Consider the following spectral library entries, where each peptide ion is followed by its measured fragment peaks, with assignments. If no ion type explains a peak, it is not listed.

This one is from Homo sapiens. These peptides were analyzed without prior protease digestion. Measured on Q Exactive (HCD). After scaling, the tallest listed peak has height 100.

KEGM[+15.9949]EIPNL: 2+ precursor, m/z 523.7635
84.045[8] <imm(E-H2O)>
84.081[12] <imm(K-NH3)>
86.097[100] <imm(L/I)>
102.055[9] <imm(E)>
132.102[43] <y1>
184.108[4] <internal PN-CO>
212.104[27] <internal PN>
215.138[4] <internal EI-CO>
229.118[23] <y2-NH3>
240.135[4] <b2-H2O>
243.133[9] <internal EI>
246.145[9] <y2>
326.171[16] <y3-NH3>
334.107[3] <internal EGM[+15.9949]>
343.198[47] <y3>
447.191[4] <internal GM[+15.9949]EI>
591.245[11] <b5>
640.331[14] <b6-CH4SO>
676.332[10] <a6>
686.313[5] <b6-H2O>
704.327[54] <b6>
851.426[3] <b8-CH4SO>
915.424[13] <b8>
Reliability: very high

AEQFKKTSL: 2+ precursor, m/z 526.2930
74.061[9] <imm(T)>
84.045[20] <imm(E-H2O)>
84.081[24] <imm(K-NH3)>
86.097[63] <imm(L/I)>
101.071[41] <imm(Q)>
102.055[23] <imm(E)>
120.081[9] <imm(F)>
132.102[18] <y1>
173.092[100] <a2>
189.087[12] <internal TS>
201.087[90] <b2>
201.124[8] <y2-H2O>
219.134[21] <y2>
329.146[18] <b3>
417.248[36] <y7-H2O^2>
417.741[40] <y7-NH3^2>
426.255[26] <y7^2>
448.276[14] <y4>
460.749[10] <b8^2>
481.769[13] <y8-H2O^2>
490.775[15] <y8^2>
517.292[24] <prec-H2O^2>
576.373[18] <y5>
723.440[29] <y6>
732.403[7] <b6>
834.468[15] <y7-NH3>
851.502[14] <y7>
Reliability: very high

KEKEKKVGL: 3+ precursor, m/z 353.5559
84.045[6] <imm(E-H2O)>
84.081[64] <imm(K-NH3)>
86.097[55] <imm(L/I)>
102.055[19] <imm(E)>
132.102[9] <y1>
189.124[5] <y2>
240.134[4] <b2-H2O>
347.882[100] <prec-NH3^3>
386.236[4] <b3>
401.264[4] <y7^2>
416.287[3] <y4>
427.266[4] <b7-NH3^2>
455.774[5] <b8-NH3^2>
456.779[15] <y8-H2O^2>
465.786[20] <y8^2>
544.380[3] <y5>
Reliability: very high

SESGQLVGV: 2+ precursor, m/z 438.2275
72.082[100] <imm(V)>
84.045[8] <imm(E-H2O)>
86.097[73] <imm(L/I)>
101.071[5] <imm(Q)>
102.055[12] <imm(E)>
118.086[36] <y1>
157.097[14] <y2-H2O>
175.108[85] <y2>
185.165[4] <internal LV-CO>
189.087[11] <a2>
213.160[6] <internal LV>
217.082[12] <b2>
273.119[12] <internal SGQ>
274.177[5] <y3>
386.203[9] <internal SGQL>
471.182[10] <b5-H2O>
489.194[11] <b5>
584.266[13] <b6-H2O>
602.278[14] <b6>
Reliability: very high

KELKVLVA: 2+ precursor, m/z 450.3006
72.082[100] <imm(V)>
84.045[7] <imm(E-H2O)>
84.081[33] <imm(K-NH3)>
86.097[69] <imm(L/I)>
90.056[5] <y1>
102.055[23] <imm(E)>
189.123[15] <y2>
240.134[5] <b2-H2O>
356.242[5] <b6^2>
383.266[18] <y4-H2O>
405.779[6] <b7^2>
441.787[13] <prec-NH3^2>
598.390[8] <b5>
642.453[5] <y6>
711.476[9] <b6>
Reliability: high
Close rivals: KKLLDIVA (very low)